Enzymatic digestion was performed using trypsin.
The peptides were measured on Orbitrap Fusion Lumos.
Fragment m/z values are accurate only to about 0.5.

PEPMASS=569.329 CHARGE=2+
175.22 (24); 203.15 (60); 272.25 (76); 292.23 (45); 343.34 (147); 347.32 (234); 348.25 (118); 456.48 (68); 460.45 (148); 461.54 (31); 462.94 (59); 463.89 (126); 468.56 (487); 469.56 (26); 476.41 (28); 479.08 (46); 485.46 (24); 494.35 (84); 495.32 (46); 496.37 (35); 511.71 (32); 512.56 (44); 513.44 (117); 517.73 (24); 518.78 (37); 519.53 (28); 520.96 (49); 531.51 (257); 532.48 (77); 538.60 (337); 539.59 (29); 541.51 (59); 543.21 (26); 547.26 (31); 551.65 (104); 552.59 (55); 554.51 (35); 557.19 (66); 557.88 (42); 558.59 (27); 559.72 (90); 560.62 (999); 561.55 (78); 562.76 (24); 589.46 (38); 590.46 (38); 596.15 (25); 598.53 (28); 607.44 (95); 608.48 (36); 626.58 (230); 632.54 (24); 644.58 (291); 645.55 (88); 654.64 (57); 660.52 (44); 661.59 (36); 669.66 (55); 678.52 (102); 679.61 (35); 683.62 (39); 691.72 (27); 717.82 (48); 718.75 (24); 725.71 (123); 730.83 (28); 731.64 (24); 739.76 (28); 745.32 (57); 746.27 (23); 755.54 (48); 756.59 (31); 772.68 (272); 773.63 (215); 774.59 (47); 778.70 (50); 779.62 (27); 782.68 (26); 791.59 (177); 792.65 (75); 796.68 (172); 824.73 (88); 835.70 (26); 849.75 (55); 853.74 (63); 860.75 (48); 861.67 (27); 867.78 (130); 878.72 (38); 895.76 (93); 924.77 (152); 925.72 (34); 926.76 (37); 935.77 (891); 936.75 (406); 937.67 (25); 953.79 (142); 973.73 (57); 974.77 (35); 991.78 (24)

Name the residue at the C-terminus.
Lysine, i.e. K.

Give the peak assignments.
560.62 = prec-H2O++, 935.77 = y8, 468.56 = y8++, 936.75 = y8 13C, 644.58 = y6, 772.68 = y7, 531.51 = y5, 347.32 = y3, 626.58 = y6-H2O, 791.59 = b7, 460.45 = y4, 513.44 = y5-H2O, 678.52 = b6, 607.44 = b5, 645.55 = y6 13C, 494.35 = b4, 532.48 = y5 13C, 792.65 = b7 13C, 973.73 = b9-H2O, 660.52 = b6-H2O, 590.46 = b5-NH3, 589.46 = b5-H2O, 608.48 = b5 13C, 974.77 = b9-H2O 13C, 679.61 = b6 13C, 461.54 = y4 13C, 476.41 = b4-H2O, 991.78 = b9, 175.22 = a2

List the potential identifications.
TTYQIALSIK
Est. probability: 0.99

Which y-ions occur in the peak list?
y3, y4, y5, y6, y7 and y8.

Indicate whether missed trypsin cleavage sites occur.
Zero.

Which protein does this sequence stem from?
5-methyltetrahydropteroyltriglutamate--homocysteine S-methyltransferase (SELMODRAFT_171028, D8RFL9), residues 580 to 589; it is shared, with other genes numbering 1.